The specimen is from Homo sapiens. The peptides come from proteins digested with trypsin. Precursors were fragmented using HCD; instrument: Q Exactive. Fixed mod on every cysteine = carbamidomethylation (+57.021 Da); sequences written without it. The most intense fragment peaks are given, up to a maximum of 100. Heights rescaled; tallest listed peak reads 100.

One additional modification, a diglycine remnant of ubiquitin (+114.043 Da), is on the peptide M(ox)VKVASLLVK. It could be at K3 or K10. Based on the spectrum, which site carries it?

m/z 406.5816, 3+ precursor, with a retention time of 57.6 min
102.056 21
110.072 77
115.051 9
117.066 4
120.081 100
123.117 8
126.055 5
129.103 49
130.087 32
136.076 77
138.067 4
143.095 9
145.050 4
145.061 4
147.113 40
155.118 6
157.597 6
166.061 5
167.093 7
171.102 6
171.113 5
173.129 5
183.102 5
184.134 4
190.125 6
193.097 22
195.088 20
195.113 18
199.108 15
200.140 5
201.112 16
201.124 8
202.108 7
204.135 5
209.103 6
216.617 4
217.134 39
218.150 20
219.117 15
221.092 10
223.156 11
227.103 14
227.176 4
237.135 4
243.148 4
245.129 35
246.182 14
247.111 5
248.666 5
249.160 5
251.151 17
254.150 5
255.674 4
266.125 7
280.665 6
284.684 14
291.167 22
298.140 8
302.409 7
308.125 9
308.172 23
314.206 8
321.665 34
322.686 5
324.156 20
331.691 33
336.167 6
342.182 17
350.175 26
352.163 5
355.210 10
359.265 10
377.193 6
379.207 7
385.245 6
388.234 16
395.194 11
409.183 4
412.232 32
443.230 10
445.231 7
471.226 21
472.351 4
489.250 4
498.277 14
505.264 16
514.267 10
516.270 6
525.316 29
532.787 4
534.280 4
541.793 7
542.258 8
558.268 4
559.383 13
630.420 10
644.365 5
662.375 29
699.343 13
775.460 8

y1 at 147.113, b3 2+ at 245.129 and y2 at 246.182 can be matched with the modification on K3, but not with it on K10. The modified site is K3, giving M(ox)VK(gg)VASLLVK.

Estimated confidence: very strong
Annotation:
129.103 y1-H2O
130.087 y1-NH3
147.113 y1
219.117 a2
245.129 b3 2+
246.182 y2
247.111 b2
321.665 b5-NH3 2+
359.265 y3
472.351 y4
489.250 b3
559.383 y5
630.420 y6
Probable co-eluting peptide: FPPEASGYLHIGHAK/4 at m/z 406.71, with y2 218.150, b3 342.182, y3 355.210, y4 412.232, b4 471.226, y5 525.316, y6 662.375, y7 775.460